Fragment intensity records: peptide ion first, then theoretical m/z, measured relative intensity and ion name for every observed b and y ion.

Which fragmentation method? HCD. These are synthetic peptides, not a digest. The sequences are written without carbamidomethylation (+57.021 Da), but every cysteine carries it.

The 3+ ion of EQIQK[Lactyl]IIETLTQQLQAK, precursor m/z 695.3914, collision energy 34
(147.113 13) (y1)
(218.150 28) (y2)
(258.108 22) (b2)
(346.208 23) (y3)
(350.187 15) (b5++)
(371.193 7) (b3)
(406.729 9) (b6++)
(408.732 3) (y7++)
(459.293 32) (y4)
(463.271 4) (b7++)
(499.251 8) (b4)
(527.793 5) (b8++)
(587.351 25) (y5)
(685.382 4) (b11++)
(693.404 7) (y12++)
(699.367 56) (b5)
(715.410 29) (y6)
(812.451 48) (b6)
(813.441 17) (b13++)
(816.457 100) (y7)
(925.535 11) (b7)
(929.541 20) (y8)
(1030.589 34) (y9)
(1054.578 3) (b8)
(1155.626 3) (b9)
(1159.632 22) (y10)
(1272.716 12) (y11)

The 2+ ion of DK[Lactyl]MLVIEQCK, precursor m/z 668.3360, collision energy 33
(147.113 21) (y1)
(316.150 100) (b2)
(447.191 48) (b3)
(451.239 24) (b7++)
(560.275 11) (b4)

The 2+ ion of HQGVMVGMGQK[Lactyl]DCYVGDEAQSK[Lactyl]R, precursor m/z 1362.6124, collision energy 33
(175.119 58) (y1)
(266.125 37) (b2)
(375.235 26) (y2)
(462.267 38) (y3)
(661.363 42) (y5)
(790.405 68) (y6)
(905.432 26) (y7)
(962.454 100) (y8)
(1061.522 37) (y9)
(1224.585 32) (y10)

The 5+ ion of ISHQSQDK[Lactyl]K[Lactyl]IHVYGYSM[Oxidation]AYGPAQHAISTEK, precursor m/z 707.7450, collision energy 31
(147.113 100) (y1)
(201.123 17) (b2)
(276.155 7) (y2)
(289.163 1) (y5++)
(305.163 2) (y8+++)
(338.182 1) (b3)
(361.193 14) (y10+++)
(377.203 4) (y3)
(393.211 8) (y7++)
(398.683 3) (b7++)
(464.235 17) (y4)
(466.241 13) (b4)
(492.759 4) (y9++)
(541.285 31) (y10++)
(569.796 57) (y11++)
(570.293 59) (b13+++)
(589.300 7) (b14+++)
(590.610 6) (y16+++)
(598.799 3) (b9++)
(648.356 15) (y6)
(651.328 48) (y12++)
(672.666 3) (b16+++)
(721.677 2) (b17+++)
(723.870 4) (b11++)
(760.364 6) (y14++)
(773.405 10) (b12++)
(785.415 4) (y7)
(796.358 4) (b7)
(799.711 7) (b19+++)
(803.880 12) (y15++)
(854.936 7) (b13++)
(883.447 58) (b14++)
(913.474 10) (y8)
(913.923 4) (y17++)
(964.979 20) (b15++)
(984.511 7) (y9)
(996.474 8) (b8)
(1008.495 16) (b16++)
(1024.494 1) (b26+++)
(1066.512 2) (y27+++)
(1082.012 8) (b17++)
(1117.531 9) (b18++)
(1196.591 7) (b9)
(1545.802 2) (b12)

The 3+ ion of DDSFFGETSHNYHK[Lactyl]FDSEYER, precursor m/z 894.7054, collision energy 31
(175.119 76) (y1)
(231.061 46) (b2)
(304.162 13) (y2)
(318.093 61) (b3)
(465.162 4) (b4)
(467.225 22) (y3)
(573.259 11) (y8++)
(619.241 6) (b11++)
(641.789 6) (y9++)
(683.299 61) (y5)
(780.342 6) (y11++)
(798.326 5) (y6)
(848.871 11) (y12++)
(892.387 12) (y13++)
(942.895 25) (b15++)
(942.911 25) (y14++)
(945.395 14) (y7)
(1000.408 12) (b16++)
(1007.432 4) (y15++)
(1035.943 100) (y16++)
(1109.477 55) (y17++)
(1145.511 24) (y8)
(1183.011 10) (y18++)
(1226.527 17) (y19++)
(1282.570 7) (y9)
(1400.539 3) (b12)
(1445.633 9) (y10)
(1559.676 2) (y11)

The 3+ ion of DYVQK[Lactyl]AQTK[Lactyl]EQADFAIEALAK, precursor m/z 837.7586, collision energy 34
(147.113 18) (y1)
(218.150 27) (y2)
(279.098 100) (b2)
(331.234 22) (y3)
(378.166 31) (b3)
(402.271 32) (y4)
(506.225 14) (b4)
(531.314 35) (y5)
(644.398 36) (y6)
(706.341 42) (b5)
(715.435 38) (y7)
(732.354 5) (b11++)
(767.873 2) (b12++)
(777.378 28) (b6)
(803.920 2) (y14++)
(862.503 34) (y8)
(905.436 11) (b7)
(977.530 54) (y9)
(1006.484 10) (b8)
(1048.567 59) (y10)
(1176.626 33) (y11)
(1206.600 3) (b9)
(1305.668 37) (y12)
(1335.643 3) (b10)
(1505.785 7) (y13)
(1606.832 5) (y14)

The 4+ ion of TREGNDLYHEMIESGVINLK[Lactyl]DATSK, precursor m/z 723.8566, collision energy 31
(147.113 22) (y1)
(234.145 26) (y2)
(241.129 3) (y6+++)
(335.193 12) (y3)
(361.190 12) (y6++)
(406.230 25) (y4)
(417.732 9) (y7++)
(474.753 5) (y8++)
(516.282 2) (y14+++)
(521.257 30) (y5)
(531.295 15) (y9++)
(543.752 8) (b9++)
(608.273 45) (b10++)
(673.290 5) (b6)
(673.793 80) (b11++)
(721.373 60) (y6)
(730.335 35) (b12++)
(786.374 2) (b7)
(791.390 3) (b20+++)
(794.857 46) (b13++)
(834.457 42) (y7)
(838.373 9) (b14++)
(853.411 2) (b22+++)
(866.883 100) (b15++)
(916.418 37) (b16++)
(948.500 74) (y8)
(949.437 7) (b8)
(972.491 2) (y17++)
(972.960 13) (b17++)
(1029.981 7) (b18++)
(1061.584 23) (y9)
(1086.523 15) (b19++)
(1160.652 3) (y10)
(1186.581 2) (b20++)
(1215.539 4) (b10)
(1217.674 1) (y11)
(1304.706 1) (y12)
(1346.579 3) (b11)
(1459.663 1) (b12)

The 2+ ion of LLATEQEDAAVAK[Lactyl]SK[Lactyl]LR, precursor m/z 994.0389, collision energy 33
(175.119 23) (y1)
(227.175 45) (b2)
(288.203 8) (y2)
(298.213 16) (b3)
(399.260 5) (b4)
(488.319 8) (y3)
(528.303 5) (b5)
(575.351 38) (y4)
(656.361 3) (b6)
(775.467 35) (y5)
(785.404 2) (b7)
(846.504 100) (y6)
(900.431 2) (b8)
(945.573 64) (y7)
(1016.610 66) (y8)
(1087.647 56) (y9)
(1202.674 71) (y10)
(1212.611 2) (b12)
(1331.717 66) (y11)
(1459.775 52) (y12)
(1588.818 24) (y13)
(1689.865 16) (y14)
(1760.902 14) (y15)

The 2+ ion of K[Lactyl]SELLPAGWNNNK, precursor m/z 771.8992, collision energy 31
(147.113 4) (y1)
(261.156 7) (y2)
(288.155 27) (b2)
(375.199 5) (y3)
(417.198 48) (b3)
(450.720 1) (y8++)
(489.242 12) (y4)
(507.262 1) (y9++)
(530.282 26) (b4)
(628.325 1) (y11++)
(643.366 9) (b5)
(675.321 3) (y5)
(698.846 1) (b12++)
(732.342 11) (y6)
(803.379 7) (y7)
(811.456 1) (b7)
(900.432 100) (y8)
(1013.516 51) (y9)
(1054.557 1) (b9)
(1126.600 7) (y10)
(1168.600 1) (b10)
(1255.643 6) (y11)
(1282.643 1) (b11)
(1342.675 3) (y12)
(1396.686 1) (b12)

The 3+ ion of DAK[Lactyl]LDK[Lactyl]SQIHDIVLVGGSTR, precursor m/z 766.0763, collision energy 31
(175.119 6) (y1)
(187.071 14) (b2)
(239.124 1) (y5++)
(276.167 1) (y2)
(288.659 1) (y6++)
(345.201 1) (y7++)
(363.199 2) (y3)
(387.187 100) (b3)
(408.211 1) (b6++)
(420.220 7) (y4)
(477.242 43) (y5)
(500.271 6) (b4)
(515.756 1) (b8++)
(576.310 24) (y6)
(577.320 19) (y11++)
(615.298 1) (b5)
(633.862 2) (y12++)
(640.828 1) (b10++)
(689.394 34) (y7)
(697.891 3) (y13++)
(698.341 6) (b11++)
(741.407 17) (y14++)
(754.883 2) (b12++)
(788.462 20) (y8)
(804.417 1) (b13++)
(815.415 1) (b6)
(841.465 19) (y15++)
(860.959 1) (b14++)
(898.979 40) (y16++)
(901.547 8) (y9)
(902.447 1) (b7)
(910.494 1) (b15++)
(939.004 1) (b16++)
(955.521 52) (y17++)
(967.515 1) (b17++)
(1016.573 16) (y10)
(1030.505 1) (b8)
(1055.579 8) (y18++)
(1091.097 1) (y19++)
(1143.589 1) (b9)
(1153.632 19) (y11)
(1266.716 6) (y12)
(1280.648 1) (b10)
(1394.775 2) (y13)
(1395.675 1) (b11)
(1481.807 2) (y14)
(1508.759 1) (b12)
(1607.828 1) (b13)
(1720.912 1) (b14)
(1796.950 1) (y16)

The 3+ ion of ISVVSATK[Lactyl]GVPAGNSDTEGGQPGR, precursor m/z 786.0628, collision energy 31
(175.119 100) (y1)
(201.123 2) (b2)
(232.140 1) (y2)
(300.192 2) (b3)
(329.193 9) (y3)
(399.260 1) (b4)
(401.196 1) (y8++)
(486.292 2) (b5)
(514.273 1) (y5)
(557.329 1) (b6)
(571.295 2) (y6)
(658.377 1) (b7)
(671.803 12) (y14++)
(700.337 1) (y7)
(801.385 5) (y8)
(858.493 2) (b8)
(915.515 2) (b9)
(916.412 1) (y9)
(1003.444 4) (y10)
(1117.487 1) (y11)
(1174.508 3) (y12)
(1245.545 3) (y13)
(1342.598 6) (y14)

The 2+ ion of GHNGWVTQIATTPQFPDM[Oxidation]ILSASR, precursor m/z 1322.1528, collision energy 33
(175.119 94) (y1)
(195.088 73) (b2)
(309.131 58) (b3)
(366.152 41) (b4)
(552.231 48) (b5)
(651.300 100) (b6)

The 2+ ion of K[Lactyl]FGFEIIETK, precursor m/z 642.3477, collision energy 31
(147.113 67) (y1)
(248.160 34) (y2)
(341.166 71) (b5++)
(348.192 34) (b2)
(377.203 42) (y3)
(405.213 38) (b3)
(440.245 32) (y7++)
(454.250 17) (b7++)
(490.287 33) (y4)
(542.290 1) (y9++)
(569.295 7) (b9++)
(681.324 21) (b5)
(732.414 27) (y6)
(794.408 10) (b6)
(879.482 7) (y7)
(907.492 2) (b7)
(936.504 100) (y8)
(1083.572 25) (y9)

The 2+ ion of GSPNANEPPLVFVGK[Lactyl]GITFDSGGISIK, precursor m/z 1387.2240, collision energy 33
(147.113 29) (y1)
(347.229 51) (y3)
(427.194 13) (b5)
(460.313 11) (y4)
(517.334 9) (y5)
(574.356 36) (y6)
(661.388 81) (y7)
(670.279 27) (b7)
(776.415 29) (y8)
(923.483 30) (y9)
(977.469 14) (b10)
(1024.531 61) (y10)
(1052.588 78) (y20++)
(1076.537 24) (b11)
(1137.615 18) (y11)
(1194.636 64) (y12)
(1394.753 13) (y13)
(1451.774 100) (y14)
(1550.842 26) (y15)
(1697.911 55) (y16)
(1796.979 14) (y17)